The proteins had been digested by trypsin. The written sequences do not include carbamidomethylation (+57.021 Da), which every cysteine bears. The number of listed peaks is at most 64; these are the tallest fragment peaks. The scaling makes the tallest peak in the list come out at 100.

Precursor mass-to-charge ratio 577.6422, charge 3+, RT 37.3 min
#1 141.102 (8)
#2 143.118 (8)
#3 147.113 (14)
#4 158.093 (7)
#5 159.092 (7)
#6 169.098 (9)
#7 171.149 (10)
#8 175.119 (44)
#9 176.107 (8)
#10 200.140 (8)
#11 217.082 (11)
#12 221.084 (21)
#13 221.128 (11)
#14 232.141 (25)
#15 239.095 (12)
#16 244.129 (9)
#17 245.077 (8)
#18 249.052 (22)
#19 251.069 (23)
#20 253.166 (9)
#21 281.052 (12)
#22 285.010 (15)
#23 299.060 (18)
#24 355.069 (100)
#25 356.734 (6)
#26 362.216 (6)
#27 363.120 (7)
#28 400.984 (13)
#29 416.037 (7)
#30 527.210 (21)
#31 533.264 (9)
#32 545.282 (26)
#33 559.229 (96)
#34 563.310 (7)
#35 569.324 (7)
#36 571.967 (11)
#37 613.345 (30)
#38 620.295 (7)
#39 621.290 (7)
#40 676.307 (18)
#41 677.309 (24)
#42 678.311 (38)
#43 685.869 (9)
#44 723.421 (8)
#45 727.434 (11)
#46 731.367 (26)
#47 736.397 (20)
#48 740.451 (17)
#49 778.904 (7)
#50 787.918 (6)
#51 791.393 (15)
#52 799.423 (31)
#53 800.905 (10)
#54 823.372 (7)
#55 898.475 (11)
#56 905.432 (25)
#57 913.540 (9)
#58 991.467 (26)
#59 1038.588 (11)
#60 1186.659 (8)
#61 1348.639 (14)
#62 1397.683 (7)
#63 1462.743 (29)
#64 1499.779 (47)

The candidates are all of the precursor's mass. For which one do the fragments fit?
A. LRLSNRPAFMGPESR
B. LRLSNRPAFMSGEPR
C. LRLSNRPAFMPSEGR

C, i.e. LRLSNRPAFMPSEGR. The counts of b and y ions that match are 9 for A, 9 for B and 12 for C.

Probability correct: 0.99
Fragment matches:
y1 +R	175.119
y2 +G	232.141
y6	676.307
y7 +F	823.372
y9 +PA	991.467
y12 +SNR	1348.639
y13²⁺ +L	731.367
b6	740.451
b10	1186.659
b12²⁺ +PS	685.869
b13 +E	1499.779
b14²⁺ +G	778.904
y1-NH3	158.093
y14-NH3²⁺	800.905
b2-NH3	253.166
b6-NH3	723.421
b6-NH3²⁺	362.216
b9-NH3	1038.588
p-NH3³⁺	571.967